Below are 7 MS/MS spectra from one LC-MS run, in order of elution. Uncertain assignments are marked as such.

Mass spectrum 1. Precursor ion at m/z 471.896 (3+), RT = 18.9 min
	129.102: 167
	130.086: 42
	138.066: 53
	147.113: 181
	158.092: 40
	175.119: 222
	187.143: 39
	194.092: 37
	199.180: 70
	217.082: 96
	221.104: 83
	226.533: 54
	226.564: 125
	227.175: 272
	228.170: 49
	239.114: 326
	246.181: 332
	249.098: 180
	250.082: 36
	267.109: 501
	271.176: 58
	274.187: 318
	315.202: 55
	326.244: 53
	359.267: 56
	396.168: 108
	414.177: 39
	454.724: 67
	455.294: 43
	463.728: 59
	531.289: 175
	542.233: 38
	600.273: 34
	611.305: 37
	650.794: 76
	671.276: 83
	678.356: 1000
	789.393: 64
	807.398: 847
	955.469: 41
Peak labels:
| m/z | ion |
|---|---|
| 147.113 | y1 +K |
| 611.305 | y5 |
| 955.469 | y8 +SEK |
| 600.273 | y10^2 +DE |
| 650.794 | y11^2 +T |
| 129.102 | y1-H2O |
| 130.086 | y1-NH3 |
| 187.143 | a2 |
What it could be:
  ITDESEKSTFEK (fairly confident, 90%)
Monoisotopic mass: 1412.6671 Da; Bond coverage: 5 of 11; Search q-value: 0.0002; Organism: Fervidobacterium pennivorans; Observed mass: 1412.666 Da; Residues the ladder does not order: D3-E4, S5-K7, S8-E11

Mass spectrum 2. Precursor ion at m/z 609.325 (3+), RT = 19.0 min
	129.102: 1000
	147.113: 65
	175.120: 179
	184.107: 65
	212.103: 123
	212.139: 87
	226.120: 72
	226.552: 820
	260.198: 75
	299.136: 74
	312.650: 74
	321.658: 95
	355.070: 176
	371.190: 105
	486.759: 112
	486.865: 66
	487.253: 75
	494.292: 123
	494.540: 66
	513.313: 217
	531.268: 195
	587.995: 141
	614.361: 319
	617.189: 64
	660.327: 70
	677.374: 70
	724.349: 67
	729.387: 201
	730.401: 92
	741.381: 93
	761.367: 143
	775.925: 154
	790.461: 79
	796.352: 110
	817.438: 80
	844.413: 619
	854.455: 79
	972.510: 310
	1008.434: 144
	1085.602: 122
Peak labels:
| m/z | ion |
|---|---|
| 175.120 | y1 +R |
| 513.313 | y4 +PQI |
| 614.361 | y5 +T |
| 729.387 | y6 +D |
| 844.413 | y7 +D |
| 972.510 | y8 +K |
| 486.759 | y8^2 |
| 1085.602 | y9 +I |
| 775.925 | y13^2 |
| 321.658 | b5^2 |
| 741.381 | b6 +V |
| 371.190 | b6^2 |
| 854.455 | b7 +I |
| 212.139 | b2-CH4SO |
| 312.650 | b5-H2O^2 |
| 677.374 | b6-CH4SO |
| 724.349 | b6-NH3 |
| 790.461 | b7-CH4SO |
| 761.367 | b13-NH3^2 |
| 817.438 | b14-H2O^2 |
| 587.995 | parent-CH4SO^3 |
| 226.120 | internal PQ |
What it could be:
  KM[Oxidation]HQTVIKDDTPQIR (confident, 99%)
Monoisotopic mass: 1824.9516 Da; Bond coverage: 9 of 14; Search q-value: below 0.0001; Organism: Fervidobacterium pennivorans; Observed mass: 1824.953 Da; Residues the ladder does not order: K1-M2, H3-T5, P12-I14

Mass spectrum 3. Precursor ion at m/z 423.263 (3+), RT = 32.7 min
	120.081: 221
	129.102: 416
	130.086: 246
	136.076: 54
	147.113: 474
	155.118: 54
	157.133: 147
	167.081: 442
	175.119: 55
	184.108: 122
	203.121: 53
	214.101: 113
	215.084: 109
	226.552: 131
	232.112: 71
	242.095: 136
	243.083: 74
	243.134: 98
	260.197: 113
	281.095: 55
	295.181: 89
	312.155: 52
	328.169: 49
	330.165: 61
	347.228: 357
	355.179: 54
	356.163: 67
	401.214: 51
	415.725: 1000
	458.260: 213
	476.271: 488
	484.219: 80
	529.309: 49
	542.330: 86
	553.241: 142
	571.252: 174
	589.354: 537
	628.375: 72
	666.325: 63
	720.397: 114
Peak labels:
| m/z | ion |
|---|---|
| 175.119 | y1 +R |
| 401.214 | y3 +PE |
| 529.309 | y4 +K |
| 628.375 | y5 +V |
| 542.330 | y9^2 |
| 157.133 | a2 |
What it could be:
  ALVDKLVKPER (fairly confident, 90%)
Monoisotopic mass: 1266.7660 Da; Bond coverage: 5 of 10; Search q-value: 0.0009; Organism: Fervidobacterium pennivorans; Observed mass: 1266.767 Da; Residues the ladder does not order: A1-L2, V3-L6, P9-E10

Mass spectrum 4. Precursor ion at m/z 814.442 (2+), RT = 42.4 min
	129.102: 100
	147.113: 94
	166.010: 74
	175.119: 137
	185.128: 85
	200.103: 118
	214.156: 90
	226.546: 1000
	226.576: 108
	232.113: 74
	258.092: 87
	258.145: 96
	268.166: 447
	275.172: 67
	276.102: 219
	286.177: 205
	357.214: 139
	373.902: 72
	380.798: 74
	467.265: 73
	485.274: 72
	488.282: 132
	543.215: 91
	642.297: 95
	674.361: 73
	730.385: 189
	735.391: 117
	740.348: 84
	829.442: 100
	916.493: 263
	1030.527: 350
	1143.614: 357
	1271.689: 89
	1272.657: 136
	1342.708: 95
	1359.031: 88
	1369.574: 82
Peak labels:
| m/z | ion |
|---|---|
| 147.113 | y1 +K |
| 275.172 | y2 +Q |
| 488.282 | y4 +NV |
| 730.385 | y6 +NQ |
| 916.493 | y8 +SV |
| 1030.527 | y9 +N |
| 1143.614 | y10 +L |
| 1271.689 | y11 +Q |
| 1342.708 | y12 +A |
| 286.177 | b3 +ATI |
| 357.214 | b4 +A |
| 485.274 | b5 +Q |
| 129.102 | y1-H2O |
| 258.145 | y2-NH3 |
| 268.166 | b3-H2O |
| 467.265 | b5-H2O |
| 185.128 | internal IA |
| 200.103 | internal AQ |
What it could be:
  ATIAQLNSVNQNVQK (confident, 99%)
Monoisotopic mass: 1626.8689 Da; Bond coverage: 9 of 14; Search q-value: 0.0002; Organism: Fervidobacterium pennivorans; Observed mass: 1626.869 Da; Residues the ladder does not order: A1-I3, S8-V9, N10-Q11, N12-V13

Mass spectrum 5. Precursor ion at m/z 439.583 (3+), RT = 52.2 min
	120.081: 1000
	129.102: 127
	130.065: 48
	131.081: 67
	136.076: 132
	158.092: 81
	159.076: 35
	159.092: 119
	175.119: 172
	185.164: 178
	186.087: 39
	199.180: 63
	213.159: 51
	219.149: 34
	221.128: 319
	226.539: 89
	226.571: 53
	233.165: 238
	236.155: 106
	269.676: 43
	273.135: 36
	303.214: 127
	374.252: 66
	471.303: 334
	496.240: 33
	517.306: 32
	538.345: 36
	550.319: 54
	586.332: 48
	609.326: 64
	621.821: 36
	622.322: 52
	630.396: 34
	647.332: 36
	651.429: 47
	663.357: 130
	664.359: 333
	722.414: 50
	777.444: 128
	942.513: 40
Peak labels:
| m/z | ion |
|---|---|
| 175.119 | y1 +R |
| 303.214 | y2 +K |
| 517.306 | y4 +VD |
| 630.396 | y5 +L |
| 186.087 | b2 +NA |
| 158.092 | a2 |
What it could be:
  NAIM[Oxidation]QLLVDKR (fairly confident, 90%)
Monoisotopic mass: 1315.7282 Da; Bond coverage: 5 of 10; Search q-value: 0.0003; Organism: Fervidobacterium pennivorans; Observed mass: 1315.727 Da; Residues the ladder does not order: N1-A2, I3-L6, V8-D9

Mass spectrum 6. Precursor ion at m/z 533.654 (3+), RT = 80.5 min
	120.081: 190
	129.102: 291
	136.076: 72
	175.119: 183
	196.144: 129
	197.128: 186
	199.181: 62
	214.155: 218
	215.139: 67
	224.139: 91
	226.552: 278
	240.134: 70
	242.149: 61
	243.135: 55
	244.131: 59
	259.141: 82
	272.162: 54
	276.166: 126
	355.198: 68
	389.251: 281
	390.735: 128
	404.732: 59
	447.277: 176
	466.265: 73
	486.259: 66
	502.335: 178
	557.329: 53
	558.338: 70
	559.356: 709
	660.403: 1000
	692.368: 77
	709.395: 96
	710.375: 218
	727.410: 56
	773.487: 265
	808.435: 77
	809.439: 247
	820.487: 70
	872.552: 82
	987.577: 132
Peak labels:
| m/z | ion |
|---|---|
| 175.119 | y1 +R |
| 276.166 | y2 +T |
| 389.251 | y3 +L |
| 502.335 | y4 +L |
| 559.356 | y5 +G |
| 660.403 | y6 +T |
| 773.487 | y7 +L |
| 872.552 | y8 +V |
| 987.577 | y9 +D |
| 558.338 | y10^2 +K |
| 242.149 | b2 +QL |
| 259.141 | y2-NH3 |
| 224.139 | b2-H2O |
| 466.265 | b4-H2O |
| 709.395 | b6-H2O |
| 710.375 | b6-NH3 |
| 355.198 | b6-H2O^2 |
| 809.439 | b7-NH3 |
| 404.732 | b7-H2O^2 |
| 214.155 | a2 |
| 197.128 | internal LT-H2O |
| 215.139 | internal LT |
| 243.135 | internal LE |
| 244.131 | internal KD |
| 272.162 | internal LTG |
| 486.259 | internal LEKD |
What it could be:
  QLLEKDVLTGLLTR (confident, 99%)
Monoisotopic mass: 1597.9403 Da; Bond coverage: 11 of 13; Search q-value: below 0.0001; Organism: Fervidobacterium pennivorans; Observed mass: 1597.940 Da; Residues the ladder does not order: Q1-L2, L3-E4

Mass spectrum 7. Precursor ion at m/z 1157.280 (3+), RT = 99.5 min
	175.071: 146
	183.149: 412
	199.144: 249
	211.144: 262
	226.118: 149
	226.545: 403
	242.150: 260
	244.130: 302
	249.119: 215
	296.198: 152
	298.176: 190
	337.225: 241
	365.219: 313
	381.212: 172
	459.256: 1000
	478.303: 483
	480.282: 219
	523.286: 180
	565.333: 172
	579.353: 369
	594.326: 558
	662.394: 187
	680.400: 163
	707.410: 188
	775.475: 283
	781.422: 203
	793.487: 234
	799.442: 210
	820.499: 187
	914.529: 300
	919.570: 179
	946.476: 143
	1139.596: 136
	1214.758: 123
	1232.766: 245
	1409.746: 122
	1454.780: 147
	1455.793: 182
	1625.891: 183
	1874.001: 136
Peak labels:
| m/z | ion |
|---|---|
| 1625.891 | y16 |
| 523.286 | b5 |
| 594.326 | b6 +A |
| 707.410 | b7 +L |
| 820.499 | b8 +I |
| 1454.780 | b14 |
| 1455.793 | b14+i |
What it could be:
  [Gln->pyro-Glu]-QVAIQALIAGDIDYIYNPVGLTAGEAEQLKGQK (tentative, 60%)
  something unlisted (tentative, 40%)
Observed mass: 3468.818 Da

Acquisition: Derived from Fervidobacterium pennivorans DSM 9078. Conditions of this sample: strain: DSM 9078; genome: CP003260. Proteins were subjected to digestion with trypsin. Spectra were acquired on Orbitrap Exploris 480.